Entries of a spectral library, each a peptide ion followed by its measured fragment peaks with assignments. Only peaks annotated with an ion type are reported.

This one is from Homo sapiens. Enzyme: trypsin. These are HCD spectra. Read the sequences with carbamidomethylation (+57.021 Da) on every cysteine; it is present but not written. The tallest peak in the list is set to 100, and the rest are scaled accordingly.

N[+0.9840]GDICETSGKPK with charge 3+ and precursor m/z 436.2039
186.1241 19 int(GK)
226.1545 25 y2-H2O+
244.1655 100 y2+
258.6611 10 y5++
262.0855 15 int(CE-CO)
274.1211 11 int(IC)
288.0822 65 b3+
290.0800 20 int(CE)
340.5113 10 y9+++
364.6999 15 y7-H2O++
373.1716 21 a4+
401.1669 20 b4+
429.2816 33 y4+
430.1986 11 p-H2O+++
444.7156 24 y8-H2O++
445.2108 11 y8-NH3++
453.7202 56 y8++
510.2624 22 y9++
516.3143 76 y5+
561.1958 12 b5+
567.7766 12 y10++
596.2838 43 y11++
617.3616 78 y6+
746.4028 39 y7+
906.4325 28 y8+
Chance of being right: 99%

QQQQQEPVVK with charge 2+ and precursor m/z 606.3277
129.1042 16 y1-H2O+
130.0883 19 y1-NH3+
147.1148 49 y1+
169.1357 16 int(PV-CO)
197.1307 14 int(PV)
239.1173 21 b2-H2O+
240.1006 74 b2-NH3+
246.1844 47 y2+
257.1275 39 b2+
258.1093 5 int(QE)
368.1611 45 b3-NH3+
385.1869 13 b3+
442.3079 100 y4+
496.2203 14 b4-NH3+
553.3439 13 y5-H2O+
571.3506 17 y5+
597.3287 24 p-H2O++
682.3897 26 y6-NH3+
699.4099 27 y6+
752.3408 26 b6-H2O+
810.4362 25 y7-NH3+
827.4708 24 y7+
938.5026 20 y8-NH3+
948.4672 20 b8-H2O+
955.5253 33 y8+
Chance of being right: 99%

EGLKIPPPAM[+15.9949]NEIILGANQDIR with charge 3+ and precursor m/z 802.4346
175.1195 8 y1+
288.2040 33 y2+
428.2528 7 b4+
523.3290 27 b5-H2O+
541.3355 29 b5+
645.3330 11 y5+
647.3278 25 b12++
647.8309 26 b12++ M+1
703.8684 13 b13++
716.3663 6 y6+
773.3926 100 y7+
886.4734 57 y8+
903.5280 14 b9+
999.5557 56 y9+
1050.5604 7 b10+
1112.6355 27 y10+
Chance of being right: 99%